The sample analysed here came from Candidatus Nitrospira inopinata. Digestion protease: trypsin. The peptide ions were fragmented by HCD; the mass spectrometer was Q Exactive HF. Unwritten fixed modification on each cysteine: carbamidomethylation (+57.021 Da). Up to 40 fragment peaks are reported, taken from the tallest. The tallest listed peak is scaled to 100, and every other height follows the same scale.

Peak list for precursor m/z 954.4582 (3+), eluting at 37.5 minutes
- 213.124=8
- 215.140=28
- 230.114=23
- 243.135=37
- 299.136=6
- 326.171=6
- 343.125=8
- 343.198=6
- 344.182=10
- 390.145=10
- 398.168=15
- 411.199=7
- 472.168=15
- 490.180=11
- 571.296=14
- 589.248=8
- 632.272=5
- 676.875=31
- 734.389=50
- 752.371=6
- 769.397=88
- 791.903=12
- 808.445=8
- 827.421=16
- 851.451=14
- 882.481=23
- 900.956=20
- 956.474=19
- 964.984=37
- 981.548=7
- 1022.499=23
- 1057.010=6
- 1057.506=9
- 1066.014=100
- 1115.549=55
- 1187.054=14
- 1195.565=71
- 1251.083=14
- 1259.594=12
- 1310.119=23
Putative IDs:
- LETQCVSDQFADDRNTVIPTPNGQR: 99%
Intensity explained: 88%; Bond coverage: 16 of 24; Protein match: Putative Iron(III) dicitrate transport protein FecA (NITINOP_1884, A0A0S4KUJ1); Residues: 706-730; Precursor neutral mass: 2860.353 Da; Order taken from the database: L1-E2, R14-T16, P19-T20, P21-R25
Matched peaks:
- 213.124=8 n/a
- 215.140=28 a(2)
- 230.114=23 int(TQ)
- 243.135=37 b(2)
- 299.136=6 n/a
- 326.171=6 b(3)-H2O
- 343.125=8 n/a
- 343.198=6 n/a
- 344.182=10 b(3)
- 390.145=10 int(TQC)
- 398.168=15 n/a
- 411.199=7 n/a
- 472.168=15 n/a
- 490.180=11 n/a
- 571.296=14 y(5)
- 589.248=8 n/a
- 632.272=5 b(5)
- 676.875=31 y(12)++
- 734.389=50 y(13)++
- 752.371=6 y(7)-NH3
- 769.397=88 y(7)
- 791.903=12 y(14)++
- 808.445=8 n/a
- 827.421=16 y(15)++
- 851.451=14 n/a
- 882.481=23 y(8)
- 900.956=20 y(16)++
- 956.474=19 y(17)-NH3++
- 964.984=37 y(17)++
- 981.548=7 y(9)
- 1022.499=23 y(18)++
- 1057.010=6 y(19)-H2O++
- 1057.506=9 y(19)-NH3++
- 1066.014=100 y(19)++
- 1115.549=55 y(20)++
- 1187.054=14 y(21)-NH3++
- 1195.565=71 y(21)++
- 1251.083=14 y(22)-NH3++
- 1259.594=12 y(22)++
- 1310.119=23 y(23)++